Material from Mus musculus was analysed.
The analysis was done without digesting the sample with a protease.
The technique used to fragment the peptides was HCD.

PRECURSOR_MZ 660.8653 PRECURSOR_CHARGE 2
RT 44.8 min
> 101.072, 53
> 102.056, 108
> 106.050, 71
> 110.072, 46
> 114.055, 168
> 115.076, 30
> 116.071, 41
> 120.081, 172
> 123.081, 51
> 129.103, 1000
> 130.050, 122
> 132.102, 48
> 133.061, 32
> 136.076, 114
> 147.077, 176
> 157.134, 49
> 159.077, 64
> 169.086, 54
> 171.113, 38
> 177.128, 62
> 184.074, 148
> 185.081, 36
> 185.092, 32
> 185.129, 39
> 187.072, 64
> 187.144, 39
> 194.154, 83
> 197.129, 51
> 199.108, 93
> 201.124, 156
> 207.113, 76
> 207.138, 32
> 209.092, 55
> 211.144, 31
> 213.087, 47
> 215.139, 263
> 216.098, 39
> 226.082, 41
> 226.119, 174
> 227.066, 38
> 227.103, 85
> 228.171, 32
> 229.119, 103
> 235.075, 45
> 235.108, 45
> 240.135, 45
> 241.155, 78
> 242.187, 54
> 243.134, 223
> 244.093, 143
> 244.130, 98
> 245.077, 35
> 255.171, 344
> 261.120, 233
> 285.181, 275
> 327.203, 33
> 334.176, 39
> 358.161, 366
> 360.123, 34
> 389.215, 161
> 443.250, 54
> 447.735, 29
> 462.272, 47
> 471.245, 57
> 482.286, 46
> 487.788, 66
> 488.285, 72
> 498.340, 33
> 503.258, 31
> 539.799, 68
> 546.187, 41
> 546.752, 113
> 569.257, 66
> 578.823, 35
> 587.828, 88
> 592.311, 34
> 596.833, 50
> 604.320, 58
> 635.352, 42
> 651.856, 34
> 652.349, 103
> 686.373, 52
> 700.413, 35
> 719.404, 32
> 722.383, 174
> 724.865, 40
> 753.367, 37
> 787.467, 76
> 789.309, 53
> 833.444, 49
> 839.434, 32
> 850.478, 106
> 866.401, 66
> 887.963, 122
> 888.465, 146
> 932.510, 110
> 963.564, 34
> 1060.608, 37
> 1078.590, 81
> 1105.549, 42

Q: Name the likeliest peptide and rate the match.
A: {"LEDLKSFVKNQ": "99%"}

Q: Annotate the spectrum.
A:
- y1 +Q, 147.077
- y2 +N, 261.120
- y3 +K, 389.215
- y4 +V, 488.285
- y5 +F, 635.352
- y6 +S, 722.383
- y7 +K, 850.478
- y8 +L, 963.564
- y8++, 482.286
- y9 +D, 1078.590
- y9++, 539.799
- y10++ +E, 604.320
- b2 +LE, 243.134
- b3 +D, 358.161
- b4 +L, 471.245
- b6 +KS, 686.373
- b7 +F, 833.444
- b8 +V, 932.510
- b9 +K, 1060.608
- b10++ +N, 587.828
- y1-NH3, 130.050
- y2-NH3, 244.093
- b10-H2O++, 578.823
- a2, 215.139
- a4, 443.250
- precursor-H2O++, 651.856
- precursor-NH3++, 652.349
- int SFV, 334.176
- int KSFV, 462.272
- Q immonium, 101.072
- E immonium, 102.056
- F immonium, 120.081

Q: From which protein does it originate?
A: Complement component 1 Q subcomponent-binding protein, mitochondrial (C1qbp, O35658), residues 268 to 278.

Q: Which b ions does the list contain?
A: b2, b3, b4, b6, b7, b8, b9 and b10.

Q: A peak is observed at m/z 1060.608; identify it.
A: m/z 1060.608 is due to b9, that is, the first 9 residues (LEDLKSFVK), charge 1+.

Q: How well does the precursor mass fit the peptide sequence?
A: The calculated m/z equals 660.8615; accordingly, the error equals +5.7 ppm.